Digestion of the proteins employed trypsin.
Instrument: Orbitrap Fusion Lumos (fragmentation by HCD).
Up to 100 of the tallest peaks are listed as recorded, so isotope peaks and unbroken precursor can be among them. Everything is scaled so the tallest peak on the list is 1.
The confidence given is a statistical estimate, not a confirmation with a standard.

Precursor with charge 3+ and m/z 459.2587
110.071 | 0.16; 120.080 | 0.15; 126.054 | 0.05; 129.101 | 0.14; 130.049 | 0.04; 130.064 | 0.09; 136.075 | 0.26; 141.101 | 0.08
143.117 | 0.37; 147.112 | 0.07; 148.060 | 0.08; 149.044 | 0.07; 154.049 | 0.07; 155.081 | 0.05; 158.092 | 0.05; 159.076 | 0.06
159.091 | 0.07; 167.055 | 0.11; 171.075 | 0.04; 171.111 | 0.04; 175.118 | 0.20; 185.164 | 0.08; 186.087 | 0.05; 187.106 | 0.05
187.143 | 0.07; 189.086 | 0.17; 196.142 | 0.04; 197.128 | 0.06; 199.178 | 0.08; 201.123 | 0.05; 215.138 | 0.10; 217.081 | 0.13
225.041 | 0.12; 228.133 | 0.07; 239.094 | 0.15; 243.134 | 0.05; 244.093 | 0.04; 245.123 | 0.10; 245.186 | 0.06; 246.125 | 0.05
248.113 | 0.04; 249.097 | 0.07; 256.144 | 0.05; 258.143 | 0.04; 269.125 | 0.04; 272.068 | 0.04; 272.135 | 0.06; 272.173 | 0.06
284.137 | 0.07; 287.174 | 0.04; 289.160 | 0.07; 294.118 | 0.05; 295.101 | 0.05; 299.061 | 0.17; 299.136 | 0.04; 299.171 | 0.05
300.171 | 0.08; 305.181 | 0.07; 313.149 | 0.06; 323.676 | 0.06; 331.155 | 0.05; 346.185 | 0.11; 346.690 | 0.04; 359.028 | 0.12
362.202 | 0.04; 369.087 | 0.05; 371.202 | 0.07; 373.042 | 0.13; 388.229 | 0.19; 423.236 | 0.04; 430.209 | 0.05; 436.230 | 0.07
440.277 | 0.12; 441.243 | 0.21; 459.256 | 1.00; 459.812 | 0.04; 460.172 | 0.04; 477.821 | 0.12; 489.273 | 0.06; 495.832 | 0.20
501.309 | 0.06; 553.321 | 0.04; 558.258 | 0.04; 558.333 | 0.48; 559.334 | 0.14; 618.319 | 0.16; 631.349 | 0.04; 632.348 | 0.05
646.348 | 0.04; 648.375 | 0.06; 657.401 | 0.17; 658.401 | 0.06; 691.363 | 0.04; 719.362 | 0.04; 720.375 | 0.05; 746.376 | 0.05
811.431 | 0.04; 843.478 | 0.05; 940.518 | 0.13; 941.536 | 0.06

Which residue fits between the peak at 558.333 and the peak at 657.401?
The gap amounts to 99.068; the matching residue is valine (V) at residue mass 99.068.

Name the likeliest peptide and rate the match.
(cam)-LQHPWVGIVNR
Conf.: fairly confident

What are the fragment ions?
imm(H) at 110.071 | a_1 at 143.117 | y_1-NH3 at 158.092 | imm(W) at 159.091 | b_1 at 171.111 | y_1 at 175.118 | b_4-H2O 2+ at 258.143 | y_2-NH3 at 272.135 | y_2 at 289.160 | b_2 at 299.171 | y_3-NH3 at 371.202 | y_3 at 388.229 | b_3 at 436.230 | prec 3+ at 459.256 | y_4 at 501.309 | y_5 at 558.333 | y_5 M+1 at 559.334 | y_6 at 657.401 | y_6 M+1 at 658.401 | a_5 at 691.363 | b_5 at 719.362 | y_7 at 843.478 | y_8 at 940.518

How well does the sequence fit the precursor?
The theoretical m/z is 459.2580, which gives an error of +1.6 ppm.

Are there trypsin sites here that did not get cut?
Missed cleavages: none.

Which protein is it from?
Phragmoplastin DRP1C (DRP1C, Q8LF21), residues 234 to 244 (shared; other genes: 3).

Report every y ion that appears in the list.
y1, y2, y3, y4, y5, y6, y7 and y8.